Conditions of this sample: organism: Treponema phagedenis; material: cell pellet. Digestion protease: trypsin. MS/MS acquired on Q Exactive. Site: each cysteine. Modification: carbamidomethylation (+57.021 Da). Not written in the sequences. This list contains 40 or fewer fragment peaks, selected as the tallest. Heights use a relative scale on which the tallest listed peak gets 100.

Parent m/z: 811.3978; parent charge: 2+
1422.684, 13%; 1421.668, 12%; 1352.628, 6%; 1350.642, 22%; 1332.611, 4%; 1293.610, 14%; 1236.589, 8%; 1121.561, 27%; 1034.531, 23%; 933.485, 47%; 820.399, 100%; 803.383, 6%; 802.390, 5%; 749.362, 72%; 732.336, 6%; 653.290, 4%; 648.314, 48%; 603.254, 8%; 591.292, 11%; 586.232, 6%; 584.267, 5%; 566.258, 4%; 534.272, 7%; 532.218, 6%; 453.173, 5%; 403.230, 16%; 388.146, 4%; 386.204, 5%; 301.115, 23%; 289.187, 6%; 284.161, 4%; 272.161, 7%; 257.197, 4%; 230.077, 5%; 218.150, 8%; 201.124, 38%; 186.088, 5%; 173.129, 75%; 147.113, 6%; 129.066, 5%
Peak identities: 147.113 y1, 218.150 y2, 289.187 y3, 403.230 y4, 534.272 y5, 591.292 y6, 648.314 y7, 749.362 y8, 820.399 y9, 933.485 y10, 1034.531 y11, 1121.561 y12, 1236.589 y13, 1293.610 y14, 1350.642 y15, 1421.668 y16, 201.124 b2, 272.161 b3, 386.204 b5, 802.390 b9, 732.336 y8-NH3, 1332.611 y15-H2O, 173.129 a2, 129.066 int. AG, 186.088 int. NA, 230.077 int. GGN(deam), 301.115 int. AGGN(deam), 1422.684 y16 isotope
Best hit: SIAGGN(deam)STLATGGMNAAK (0.99)
Modifications: deamidation on N6; Elemental formula: C65H112N20O26S; Mass error: +2.0 ppm; Intensity explained: 91%; Observed mass: 1620.781 Da; Stretches of unproven order: S1-I2